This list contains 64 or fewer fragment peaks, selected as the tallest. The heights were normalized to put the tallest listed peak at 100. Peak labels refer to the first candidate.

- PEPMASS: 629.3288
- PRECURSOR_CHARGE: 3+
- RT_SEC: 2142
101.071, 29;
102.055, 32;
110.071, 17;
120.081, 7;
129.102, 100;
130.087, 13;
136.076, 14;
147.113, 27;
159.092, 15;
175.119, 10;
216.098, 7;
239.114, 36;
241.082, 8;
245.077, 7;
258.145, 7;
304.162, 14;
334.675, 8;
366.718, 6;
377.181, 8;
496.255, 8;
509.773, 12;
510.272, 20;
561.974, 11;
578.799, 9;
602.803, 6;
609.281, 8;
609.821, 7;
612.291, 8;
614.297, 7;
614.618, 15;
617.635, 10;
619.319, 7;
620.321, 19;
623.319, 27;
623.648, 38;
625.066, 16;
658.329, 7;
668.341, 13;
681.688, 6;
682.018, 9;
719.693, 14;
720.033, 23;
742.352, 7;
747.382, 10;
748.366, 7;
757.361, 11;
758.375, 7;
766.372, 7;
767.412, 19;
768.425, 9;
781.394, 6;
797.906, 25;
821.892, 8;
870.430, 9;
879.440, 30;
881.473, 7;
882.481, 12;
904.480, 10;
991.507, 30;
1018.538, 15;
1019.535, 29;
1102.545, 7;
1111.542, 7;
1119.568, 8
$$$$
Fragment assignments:
| m/z | ion |
|---|---|
| 147.113 | y1 |
| 366.718 | y6(2+) |
| 904.480 | y8 |
| 991.507 | y9 |
| 496.255 | y9(2+) |
| 1119.568 | y10 |
| 609.821 | y11(2+) |
| 747.382 | y13(2+) |
| 797.906 | y14(2+) |
| 879.440 | y15(2+) |
| 668.341 | b5 |
| 334.675 | b5(2+) |
| 767.412 | b6 |
| 870.430 | b15(2+) |
| 129.102 | y1-18 |
| 130.087 | y1-17 |
| 258.145 | y2-18 |
| 1102.545 | y10-17 |
| 623.319 | p-18(3+) |
| 623.648 | p-17(3+) |
| 377.181 | internal TFQ |
| 101.071 | imm. Q |
| 102.055 | imm. E |
| 120.081 | imm. F |
| 136.076 | imm. Y |
Proposed peptide: KYTFQVQSGDAEKKEK
Certainty: almost certain
Modified residues: none | Chemical formula: C83H132N22O28 | Matched intensity: 52% | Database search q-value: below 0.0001 | Neutral mass: 1884.965 Da

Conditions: Recorded for this sample: material: tempeh; extract: SDS lysate, S-Trap tryptic peptides. The digesting enzyme was trypsin. The fragmentation method was HCD, and the measurements were made on Orbitrap Exploris 480.